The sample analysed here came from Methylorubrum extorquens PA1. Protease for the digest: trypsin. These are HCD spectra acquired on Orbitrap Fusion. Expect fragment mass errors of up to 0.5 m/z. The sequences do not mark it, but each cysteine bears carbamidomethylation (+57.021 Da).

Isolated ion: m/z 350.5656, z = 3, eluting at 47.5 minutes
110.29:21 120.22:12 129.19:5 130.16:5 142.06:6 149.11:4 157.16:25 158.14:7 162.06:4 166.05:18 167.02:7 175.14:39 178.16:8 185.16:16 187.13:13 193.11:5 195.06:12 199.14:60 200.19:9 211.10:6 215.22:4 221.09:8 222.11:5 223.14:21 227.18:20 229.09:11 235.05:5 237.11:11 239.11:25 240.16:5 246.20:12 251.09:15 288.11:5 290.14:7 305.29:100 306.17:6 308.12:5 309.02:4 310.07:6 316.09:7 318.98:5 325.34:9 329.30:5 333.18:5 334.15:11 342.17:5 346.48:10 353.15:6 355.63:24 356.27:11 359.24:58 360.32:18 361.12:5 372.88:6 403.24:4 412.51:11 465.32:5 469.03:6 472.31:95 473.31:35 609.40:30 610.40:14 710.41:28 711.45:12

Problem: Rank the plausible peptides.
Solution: ILLTHIIAR, 99%

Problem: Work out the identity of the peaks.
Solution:
175.14  y1 +R
246.20  y2 +A
359.24  y3 +I
472.31  y4 +I
609.40  y5 +H
305.29  y5^2+
710.41  y6 +T
355.63  y6^2+
412.51  y7^2+ +L
227.18  b2 +IL
346.48  b6^2+
157.16  y1-18
229.09  y2-17
199.14  a2
360.32  y3 M+1
473.31  y4 M+1
610.40  y5 M+1
711.45  y6 M+1

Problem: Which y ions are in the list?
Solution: y1, y2, y3, y4, y5, y6 and y7.

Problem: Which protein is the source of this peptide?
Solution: Protein-glutamate methylesterase/protein-glutamine glutaminase (cheB, A0AAX3WBL9), residues 23 to 31.